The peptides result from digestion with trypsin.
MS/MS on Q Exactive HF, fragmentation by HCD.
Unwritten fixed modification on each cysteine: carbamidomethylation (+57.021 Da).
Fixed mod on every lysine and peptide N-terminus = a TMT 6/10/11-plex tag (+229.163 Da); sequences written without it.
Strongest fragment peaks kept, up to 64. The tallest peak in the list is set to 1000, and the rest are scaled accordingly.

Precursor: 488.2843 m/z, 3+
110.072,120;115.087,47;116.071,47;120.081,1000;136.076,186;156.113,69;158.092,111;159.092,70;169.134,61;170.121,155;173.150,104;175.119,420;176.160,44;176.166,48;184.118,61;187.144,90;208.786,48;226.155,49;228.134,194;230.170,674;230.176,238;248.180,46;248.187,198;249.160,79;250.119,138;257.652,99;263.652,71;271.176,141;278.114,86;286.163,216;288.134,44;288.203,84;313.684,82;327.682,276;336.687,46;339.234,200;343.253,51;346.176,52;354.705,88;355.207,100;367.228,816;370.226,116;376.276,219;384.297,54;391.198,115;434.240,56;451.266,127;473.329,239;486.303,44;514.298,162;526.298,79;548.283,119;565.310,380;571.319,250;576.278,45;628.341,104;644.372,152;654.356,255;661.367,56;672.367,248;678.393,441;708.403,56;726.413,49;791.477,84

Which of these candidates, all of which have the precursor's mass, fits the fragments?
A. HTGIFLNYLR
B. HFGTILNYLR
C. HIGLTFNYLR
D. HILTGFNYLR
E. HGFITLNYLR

Candidate B: HFGTILNYLR. Ion matches (b and y): 7 for A, 14 for B, 6 for C, 6 for D and 9 for E.

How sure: 0.99
Ion assignments: immonium F 120.081; b1 367.228; intact tag 230.170; y5 678.393; y1 175.119; y4 565.310; b4-H2O++ 327.682; b4-H2O 654.356; b3 571.319; b4 672.367; b3++ 286.163; a1 339.234; internal LN 228.134; immonium Y 136.076; b2 514.298; a4 644.372; y2-NH3 271.176; internal NY-CO 250.119; y3 451.266; immonium H 110.072; y4-NH3 548.283; internal LNY 391.198; y1-NH3 158.092; b2++ 257.652; internal NY 278.114; y6 791.477; y2 288.203; b1++ 184.118; y3-NH3 434.240; y5-NH3 661.367; b4++ 336.687; a2 486.303